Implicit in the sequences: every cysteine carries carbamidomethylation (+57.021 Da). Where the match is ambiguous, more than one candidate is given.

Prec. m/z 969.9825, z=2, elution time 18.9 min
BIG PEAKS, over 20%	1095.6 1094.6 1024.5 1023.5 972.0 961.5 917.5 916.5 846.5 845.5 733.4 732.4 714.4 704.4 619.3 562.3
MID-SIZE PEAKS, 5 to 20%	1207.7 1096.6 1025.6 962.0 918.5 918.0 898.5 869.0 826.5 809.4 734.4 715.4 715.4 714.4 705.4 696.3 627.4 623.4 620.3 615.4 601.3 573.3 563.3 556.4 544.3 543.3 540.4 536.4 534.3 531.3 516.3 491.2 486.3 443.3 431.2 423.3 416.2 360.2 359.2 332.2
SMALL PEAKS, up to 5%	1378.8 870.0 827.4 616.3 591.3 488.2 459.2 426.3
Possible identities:
- AMSSGGAGIIAPSTDSLTFR: 0.99
Chemical formula: C82H135N23O29S | Calculated mass: 1937.9517 Da | Precursor mass error: -0.6 ppm | Specificity: one end was not made by the enzyme | Residues whose order the peaks leave open: A1-M2, S3-G6, P12-D15, T18-R20
Ions assigned: b4-H2O (359.2) | b5-H2O (416.2) | y3 (423.3) | b6 (491.2) | a7 (534.3) | y4 (536.4) | b7-H2O (544.3) | b7 (562.3) | b7 isotope (563.3) | a8 (591.3) | b8-H2O (601.3) | b8 (619.3) | b8 isotope (620.3) | y5 (623.4) | a9 (704.4) | b9-H2O (714.4) | b9 (732.4) | b9 isotope (733.4) | b10 (845.5) | b10 isotope (846.5) | y18²⁺ (869.0) | b11-H2O (898.5) | b11 (916.5) | b11 isotope (917.5) | y9 (1023.5) | y9 isotope (1024.5) | y10 (1094.6) | y10 isotope (1095.6) | y11 (1207.7)

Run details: The sample comes from Saccharomyces cerevisiae. Experimental condition: strain: BY4741; material: isolated vacuoles; genotype: vps35 deletion; time: stationary phase. The digestion used trypsin. Fragment tolerance: 0.5 m/z.